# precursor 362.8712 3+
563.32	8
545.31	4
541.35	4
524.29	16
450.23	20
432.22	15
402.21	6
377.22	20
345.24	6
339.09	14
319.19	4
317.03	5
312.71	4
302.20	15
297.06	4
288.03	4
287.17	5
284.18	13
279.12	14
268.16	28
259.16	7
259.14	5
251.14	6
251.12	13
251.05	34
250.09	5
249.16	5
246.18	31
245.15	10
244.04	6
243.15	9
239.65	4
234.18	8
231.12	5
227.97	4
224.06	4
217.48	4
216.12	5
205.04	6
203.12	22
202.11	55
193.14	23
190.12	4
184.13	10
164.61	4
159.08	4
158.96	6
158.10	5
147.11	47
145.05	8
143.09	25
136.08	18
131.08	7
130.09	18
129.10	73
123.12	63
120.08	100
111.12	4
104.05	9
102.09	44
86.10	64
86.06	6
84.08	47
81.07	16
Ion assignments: 147.11 = y1+; 246.18 = y2+; 377.22 = y3+; 524.29 = y4+; 319.19 = y5++; 159.08 = b2+; 287.17 = b3+; 450.23 = b4+; 563.32 = b5+; 129.10 = y1-H2O+; 130.09 = y1-NH3+; 432.22 = b4-H2O+; 545.31 = b5-H2O+; 131.08 = a2+; 84.08 = immonium K-NH3; 86.10 = immonium L/I; 104.05 = immonium M; 120.08 = immonium F; 136.08 = immonium Y
Interpretation: GTKYIFMVK, probability 99%
Formula: C52H83N11O12S | Error: -2.4 ppm | Backbone bonds with an ion: 7 of 8 | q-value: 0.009 | Protein match: E3 ubiquitin-protein ligase Midline-1 (MID1, O15344) | Residues: 456-464 | Species: Homo sapiens

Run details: The sample analysed here came from Homo sapiens. Recorded for this sample: material: kidney tumour tissue; clinical group: renal cell carcinoma; extract: HLA class I immunopeptides (W6/32 immunoprecipitation); fraction: 3. No protease was added before measurement. Instrument = Q Exactive HF.